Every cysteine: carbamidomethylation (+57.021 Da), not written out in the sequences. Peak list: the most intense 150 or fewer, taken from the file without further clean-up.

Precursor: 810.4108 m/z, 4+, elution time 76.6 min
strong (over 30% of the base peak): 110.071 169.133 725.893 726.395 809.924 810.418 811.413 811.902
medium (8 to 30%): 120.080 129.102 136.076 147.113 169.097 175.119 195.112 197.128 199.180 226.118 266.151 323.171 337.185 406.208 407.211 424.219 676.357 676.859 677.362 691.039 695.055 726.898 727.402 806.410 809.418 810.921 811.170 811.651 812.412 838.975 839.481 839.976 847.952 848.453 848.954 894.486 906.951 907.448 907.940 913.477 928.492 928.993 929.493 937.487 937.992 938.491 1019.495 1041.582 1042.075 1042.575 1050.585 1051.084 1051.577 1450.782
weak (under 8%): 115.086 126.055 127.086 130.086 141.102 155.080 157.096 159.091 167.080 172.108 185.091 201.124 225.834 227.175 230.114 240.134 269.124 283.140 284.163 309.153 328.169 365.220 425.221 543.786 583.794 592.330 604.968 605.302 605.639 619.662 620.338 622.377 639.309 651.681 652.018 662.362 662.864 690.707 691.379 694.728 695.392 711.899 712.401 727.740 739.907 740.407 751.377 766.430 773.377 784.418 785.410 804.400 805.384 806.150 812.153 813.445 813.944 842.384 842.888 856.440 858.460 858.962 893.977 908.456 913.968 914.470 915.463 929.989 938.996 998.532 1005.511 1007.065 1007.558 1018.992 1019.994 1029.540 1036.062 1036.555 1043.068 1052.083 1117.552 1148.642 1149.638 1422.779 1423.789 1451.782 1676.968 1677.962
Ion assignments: y1 = 175.119 | y9 = 998.532 | y14++ = 739.907 | y15++ = 813.445 | y16++ = 847.952 | y17++ = 913.477 | y3-H2O++ = 172.108 | precursor-NH3++++ = 806.150 | imm H = 110.071 | imm F = 120.080 | y14++ M+1 = 740.407 | y15++ M+1 = 813.944 | y16++ M+1 = 848.453 | y16++ M+2 = 848.954
Proposed peptide: TPVANQSSNLTATQMS[Dehydrated]FPVQGVHTVAQTVSR [35%]
Observed mass: 3237.614 Da

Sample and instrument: The sample is from Homo sapiens. Experimental condition: strain: Expi293F; material: purified recombinant PBAF complex bound to acetylated nucleosome; treatment: DSS cross-linking with ADP-BeF3. The digest was prepared with trypsin. The instrument was Q Exactive, and the fragmentation method was HCD.